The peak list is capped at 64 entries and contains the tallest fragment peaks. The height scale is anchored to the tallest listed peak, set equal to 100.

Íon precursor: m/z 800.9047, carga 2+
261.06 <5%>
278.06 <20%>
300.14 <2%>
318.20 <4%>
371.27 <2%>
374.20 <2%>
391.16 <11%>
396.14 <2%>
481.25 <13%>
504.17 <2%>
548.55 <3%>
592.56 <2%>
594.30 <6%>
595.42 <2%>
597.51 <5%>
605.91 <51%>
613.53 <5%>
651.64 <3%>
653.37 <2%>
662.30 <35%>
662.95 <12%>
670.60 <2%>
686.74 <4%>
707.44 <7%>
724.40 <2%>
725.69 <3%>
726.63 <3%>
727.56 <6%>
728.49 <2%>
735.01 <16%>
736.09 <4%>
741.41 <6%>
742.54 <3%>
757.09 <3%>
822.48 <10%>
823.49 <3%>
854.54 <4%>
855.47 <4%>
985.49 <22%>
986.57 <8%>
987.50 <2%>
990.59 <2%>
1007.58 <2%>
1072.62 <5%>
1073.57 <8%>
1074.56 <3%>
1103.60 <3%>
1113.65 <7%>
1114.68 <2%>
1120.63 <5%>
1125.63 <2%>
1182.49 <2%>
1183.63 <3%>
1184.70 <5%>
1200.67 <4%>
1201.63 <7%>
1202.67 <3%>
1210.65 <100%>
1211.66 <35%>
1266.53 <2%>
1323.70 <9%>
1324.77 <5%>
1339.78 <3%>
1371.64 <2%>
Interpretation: YNLPQYDLIYGGGK, probability 99%
Mods: none; Precursor error: +1.0 ppm; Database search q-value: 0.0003; Neutral mass: 1599.795 Da
Fragment annotation: b2-NH3 at 261.06 | b2 at 278.06 | y4-H2O at 300.14 | y4 at 318.20 | b3-NH3 at 374.20 | b3 at 391.16 | y5 at 481.25 | y6 at 594.30 | y6 iso1 at 595.42 | y11²⁺ at 605.91 | y12²⁺ at 662.30 | y7 at 707.44 | y8 at 822.48 | y8 iso1 at 823.49 | y9 at 985.49 | y9 iso1 at 986.57 | b8 at 1007.58 | b9-NH3 at 1103.60 | y10 at 1113.65 | y10 iso1 at 1114.68 | b9 at 1120.63 | y11 at 1210.65 | y11 iso1 at 1211.66 | b10-NH3 at 1266.53 | y12 at 1323.70 | y12 iso1 at 1324.77

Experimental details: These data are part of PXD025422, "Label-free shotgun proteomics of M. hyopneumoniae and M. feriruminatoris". The study's record names Mesomycoplasma hyopneumoniae 232 and Mycoplasma feriruminatoris. Experimental condition: strain: 232; material: cells; medium: Hayflick medium without glucose with 0.5% sodium pyruvate; time: 48 h growth. Protease used: trypsin. The spectra come from LTQ Orbitrap Velos, and fragmentation was by CID. MS2 resolution: low (0.5 m/z tolerance).